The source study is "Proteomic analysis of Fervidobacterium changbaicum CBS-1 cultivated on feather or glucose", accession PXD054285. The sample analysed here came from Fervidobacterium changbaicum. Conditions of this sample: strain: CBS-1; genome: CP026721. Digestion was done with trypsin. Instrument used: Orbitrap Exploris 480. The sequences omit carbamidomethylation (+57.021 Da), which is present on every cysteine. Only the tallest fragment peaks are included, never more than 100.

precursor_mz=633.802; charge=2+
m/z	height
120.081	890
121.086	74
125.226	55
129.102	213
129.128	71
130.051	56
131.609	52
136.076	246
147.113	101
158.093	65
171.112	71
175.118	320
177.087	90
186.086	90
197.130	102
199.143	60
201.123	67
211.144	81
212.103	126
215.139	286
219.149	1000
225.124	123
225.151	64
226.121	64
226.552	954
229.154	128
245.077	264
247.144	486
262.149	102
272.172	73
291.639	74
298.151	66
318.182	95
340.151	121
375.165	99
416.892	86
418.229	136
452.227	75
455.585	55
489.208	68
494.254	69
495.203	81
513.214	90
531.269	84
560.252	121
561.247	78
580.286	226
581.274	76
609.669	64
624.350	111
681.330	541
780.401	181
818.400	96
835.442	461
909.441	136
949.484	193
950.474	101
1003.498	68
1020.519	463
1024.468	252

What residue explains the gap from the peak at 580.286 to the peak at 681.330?
The spacing comes out at 101.044. That corresponds to threonine (T), residue mass 101.048.

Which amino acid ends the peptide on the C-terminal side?
Arginine, i.e. R.

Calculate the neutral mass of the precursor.
The calculation (m/z − 1.00728) × 2 returns 1265.589 Da.

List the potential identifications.
ELDEVTGAYNR
Conf.: near certain, 99%
Lower-ranked matches: none

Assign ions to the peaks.
imm. Y at 136.076, y1-NH3 at 158.093, y1 at 175.118, a2 at 215.139, b2-H2O at 225.124, b3-H2O at 340.151, y3 at 452.227, y5 at 580.286, y6 at 681.330, y7 at 780.401, y8 at 909.441, y9 at 1024.468